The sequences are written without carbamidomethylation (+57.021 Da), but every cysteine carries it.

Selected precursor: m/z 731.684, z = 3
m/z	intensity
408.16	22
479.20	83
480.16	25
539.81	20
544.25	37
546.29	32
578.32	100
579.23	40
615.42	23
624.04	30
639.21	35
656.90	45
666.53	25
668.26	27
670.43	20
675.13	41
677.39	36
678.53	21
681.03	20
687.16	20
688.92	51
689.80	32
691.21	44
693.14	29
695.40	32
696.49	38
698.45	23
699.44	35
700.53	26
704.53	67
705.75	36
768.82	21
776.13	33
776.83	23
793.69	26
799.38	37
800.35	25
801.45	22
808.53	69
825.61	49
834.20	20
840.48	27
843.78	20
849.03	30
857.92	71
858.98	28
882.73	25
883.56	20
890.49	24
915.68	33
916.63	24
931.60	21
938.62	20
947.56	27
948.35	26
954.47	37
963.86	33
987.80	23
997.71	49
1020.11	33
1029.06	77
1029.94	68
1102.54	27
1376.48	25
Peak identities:
- 479.20: y4
- 480.16: y4 M+1
- 544.25: b4
- 546.29: y9²⁺
- 578.32: y5
- 579.23: y5 M+1
- 668.26: b11-H2O²⁺
- 677.39: b11²⁺
- 688.92: y12²⁺
- 768.82: y13²⁺
- 808.53: b13²⁺
- 825.61: y14²⁺
- 840.48: y7
- 857.92: b14²⁺
- 882.73: y15²⁺
- 947.56: y16²⁺
- 954.47: y8
- 963.86: b16²⁺
- 1020.11: b17²⁺
- 1029.06: y17²⁺
- 1102.54: b9
- 1376.48: y12
What it could be: {"K(+8.01)YEDICPSTHNM(+15.99)DVPNIK(+8.01)": 0.99}
Modified residues: a heavy SILAC label on K1, oxidation on M12 and a heavy SILAC label on K18
Chemical formula: C80[13C]12H145N21[15N]4O32S2
Theoretical neutral mass: 2192.0213 Da
Explained intensity: 43%
Bond coverage: 13 of 17
Observed mass: 2192.030 Da

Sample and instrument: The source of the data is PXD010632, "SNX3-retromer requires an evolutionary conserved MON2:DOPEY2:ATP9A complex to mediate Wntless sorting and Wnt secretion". Species: Homo sapiens. Sample details: strain: RPE-1; material: cell lysate; extract: GFP nanotrap immunoprecipitation; silac channels: GFP (light), GFP-SNX3 (medium), GFP-SNX12 (heavy). enzyme=trypsin. MS instrument: LTQ Orbitrap Velos | fragmentation: CID. MS2 resolution: low (0.5 m/z tolerance).